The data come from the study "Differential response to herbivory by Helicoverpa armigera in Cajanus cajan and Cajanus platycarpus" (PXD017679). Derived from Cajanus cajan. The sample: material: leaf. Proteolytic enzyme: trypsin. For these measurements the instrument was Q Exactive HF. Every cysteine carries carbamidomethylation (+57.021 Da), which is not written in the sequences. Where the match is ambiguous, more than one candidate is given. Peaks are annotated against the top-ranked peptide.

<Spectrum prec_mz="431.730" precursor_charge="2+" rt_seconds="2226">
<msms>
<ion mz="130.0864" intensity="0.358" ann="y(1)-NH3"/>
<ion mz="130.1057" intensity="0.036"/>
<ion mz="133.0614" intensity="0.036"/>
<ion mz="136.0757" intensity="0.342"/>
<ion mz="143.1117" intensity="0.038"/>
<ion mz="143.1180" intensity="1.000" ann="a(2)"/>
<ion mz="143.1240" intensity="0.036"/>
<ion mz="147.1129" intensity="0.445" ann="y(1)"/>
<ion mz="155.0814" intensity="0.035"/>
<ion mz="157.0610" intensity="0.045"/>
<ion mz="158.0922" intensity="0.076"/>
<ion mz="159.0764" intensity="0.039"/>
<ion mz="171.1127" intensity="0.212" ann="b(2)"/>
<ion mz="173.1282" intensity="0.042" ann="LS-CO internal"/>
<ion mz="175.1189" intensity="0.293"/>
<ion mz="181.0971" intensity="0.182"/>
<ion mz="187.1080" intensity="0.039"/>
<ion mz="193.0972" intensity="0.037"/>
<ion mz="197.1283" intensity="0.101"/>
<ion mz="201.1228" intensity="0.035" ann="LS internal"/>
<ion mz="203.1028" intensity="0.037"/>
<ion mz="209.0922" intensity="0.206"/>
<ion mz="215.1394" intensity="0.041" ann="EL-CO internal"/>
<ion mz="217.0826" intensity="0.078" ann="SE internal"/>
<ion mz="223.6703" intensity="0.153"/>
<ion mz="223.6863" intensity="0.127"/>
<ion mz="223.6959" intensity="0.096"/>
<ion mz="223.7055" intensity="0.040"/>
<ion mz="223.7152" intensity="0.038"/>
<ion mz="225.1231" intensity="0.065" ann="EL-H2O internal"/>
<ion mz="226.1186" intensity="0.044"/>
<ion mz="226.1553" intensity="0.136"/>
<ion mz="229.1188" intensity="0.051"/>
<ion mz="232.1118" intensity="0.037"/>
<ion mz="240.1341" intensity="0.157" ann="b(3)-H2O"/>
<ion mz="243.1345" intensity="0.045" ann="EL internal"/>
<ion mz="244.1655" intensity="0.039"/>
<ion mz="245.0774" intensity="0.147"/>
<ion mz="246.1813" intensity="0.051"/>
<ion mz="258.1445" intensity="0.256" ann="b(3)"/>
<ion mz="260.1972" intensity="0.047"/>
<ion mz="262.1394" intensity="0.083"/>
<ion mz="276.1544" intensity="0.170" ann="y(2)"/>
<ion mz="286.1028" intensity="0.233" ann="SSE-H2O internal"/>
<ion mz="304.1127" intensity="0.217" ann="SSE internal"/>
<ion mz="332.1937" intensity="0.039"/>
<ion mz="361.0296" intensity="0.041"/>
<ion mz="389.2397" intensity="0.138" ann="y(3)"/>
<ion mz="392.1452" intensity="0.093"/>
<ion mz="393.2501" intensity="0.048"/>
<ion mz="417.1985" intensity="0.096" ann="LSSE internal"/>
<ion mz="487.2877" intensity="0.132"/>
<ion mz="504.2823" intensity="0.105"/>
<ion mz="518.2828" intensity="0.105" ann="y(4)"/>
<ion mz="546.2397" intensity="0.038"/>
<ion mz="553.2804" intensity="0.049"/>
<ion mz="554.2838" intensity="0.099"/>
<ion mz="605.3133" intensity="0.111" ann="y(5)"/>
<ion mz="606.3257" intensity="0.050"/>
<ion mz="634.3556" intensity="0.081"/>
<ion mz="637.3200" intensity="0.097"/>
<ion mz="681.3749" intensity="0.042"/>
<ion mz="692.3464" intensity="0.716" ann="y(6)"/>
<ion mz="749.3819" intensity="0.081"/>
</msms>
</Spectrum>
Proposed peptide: GLSSELEK - 99%
Matched intensity: 55%
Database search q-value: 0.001
Source protein: Nuclear autoantigenic sperm protein (KK1_012994, A0A151TI33)
Protein positions: 363-370